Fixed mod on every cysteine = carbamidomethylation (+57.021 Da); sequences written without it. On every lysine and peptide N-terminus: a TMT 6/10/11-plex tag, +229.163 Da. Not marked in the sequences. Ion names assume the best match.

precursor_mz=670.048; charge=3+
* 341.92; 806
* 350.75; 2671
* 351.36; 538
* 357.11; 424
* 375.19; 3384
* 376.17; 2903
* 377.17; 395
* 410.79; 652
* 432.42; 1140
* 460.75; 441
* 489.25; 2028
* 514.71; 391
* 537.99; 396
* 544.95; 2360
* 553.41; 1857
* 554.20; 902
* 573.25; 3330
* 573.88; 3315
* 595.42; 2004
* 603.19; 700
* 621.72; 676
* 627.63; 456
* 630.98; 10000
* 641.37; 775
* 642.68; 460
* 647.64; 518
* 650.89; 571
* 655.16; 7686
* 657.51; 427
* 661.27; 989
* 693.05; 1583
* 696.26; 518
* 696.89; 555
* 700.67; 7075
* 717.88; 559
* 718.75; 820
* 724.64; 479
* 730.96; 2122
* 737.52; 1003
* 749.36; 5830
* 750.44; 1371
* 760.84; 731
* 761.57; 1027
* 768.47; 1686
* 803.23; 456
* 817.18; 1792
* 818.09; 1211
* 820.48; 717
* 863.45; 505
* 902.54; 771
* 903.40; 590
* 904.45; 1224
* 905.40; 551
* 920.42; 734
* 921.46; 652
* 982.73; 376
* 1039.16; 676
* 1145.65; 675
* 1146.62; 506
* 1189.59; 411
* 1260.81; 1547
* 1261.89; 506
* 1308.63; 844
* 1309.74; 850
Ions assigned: b(9)^2 (655.16), y(4) (700.67), b(8)^2 (573.25), y(4)^2 (350.75), b(7)^2 (544.95), y(2) (489.25), b(12)^2 (817.18), y(5)^2 (432.42), b(9) isotope (1309.74), b(9) (1308.63), b(6) (902.54), y(6) (920.42), y(3) (603.19), b(8) (1145.65), b(8) isotope (1146.62), y(5) (863.45), y(6)^2 (460.75)
Putative IDs: {"VEPYIAWGYPNLK": "99%"}
Mods: only the fixed ones; Monoisotopic mass: 2007.1235 Da; Explained intensity: 36%; Backbone bonds with an ion: 7 of 12; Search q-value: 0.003; Source protein: Large ribosomal subunit protein uL30 (RPL7, P18124); Species: Homo sapiens; Neutral mass: 2007.122 Da; Residues whose order the peaks leave open: V1-A6

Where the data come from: organism=Homo sapiens. Recorded for this sample: material: cell line lysate. The digesting enzyme was trypsin. The instrument in this experiment was Orbitrap Fusion; ions were fragmented by CID. Fragment tolerance: 0.5 m/z.